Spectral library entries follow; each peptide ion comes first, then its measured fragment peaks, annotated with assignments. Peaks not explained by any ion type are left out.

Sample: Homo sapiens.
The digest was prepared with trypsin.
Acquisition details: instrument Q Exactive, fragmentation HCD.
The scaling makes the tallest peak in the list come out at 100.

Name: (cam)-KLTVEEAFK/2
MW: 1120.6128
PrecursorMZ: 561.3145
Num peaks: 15
120.081 40 imm(F)
129.102 49 y(1)-H2O+
130.086 23 y(1)-NH3+
147.113 46 y(1)+
186.124 100 b(1)+
271.212 10 a(2)+
281.197 9 b(2)-H2O+
294.181 19 y(2)+
299.206 9 b(2)+
365.218 15 y(3)+
494.262 9 y(4)+
623.301 15 y(5)+
722.369 10 y(6)+
823.420 61 y(7)+
936.503 38 y(8)+
Assignment confidence: 85%

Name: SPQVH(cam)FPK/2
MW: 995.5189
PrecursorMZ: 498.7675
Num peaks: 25
101.071 41 imm(Q)
110.071 20 imm(H)
120.081 72 imm(F)
129.102 100 y(1)-H2O+
130.086 29 y(1)-NH3+
147.113 53 y(1)+
157.097 88 a(2)+
185.092 41 b(2)+
226.119 23 int PQ
226.155 25 y(2)-H2O+
244.166 92 y(2)+
294.156 21 int VH(cam)
342.156 32 int H(cam)F
391.235 37 y(3)+
398.211 13 y(6)-NH3++
422.213 16 int QVH(cam)
441.225 23 int VH(cam)F
455.251 76 y(7)++
569.282 13 int QVH(cam)F
578.303 14 a(5)+
585.313 27 y(4)+
606.301 18 b(5)+
684.384 25 y(5)+
753.370 15 b(6)+
812.442 33 y(6)+
Assignment confidence: 90%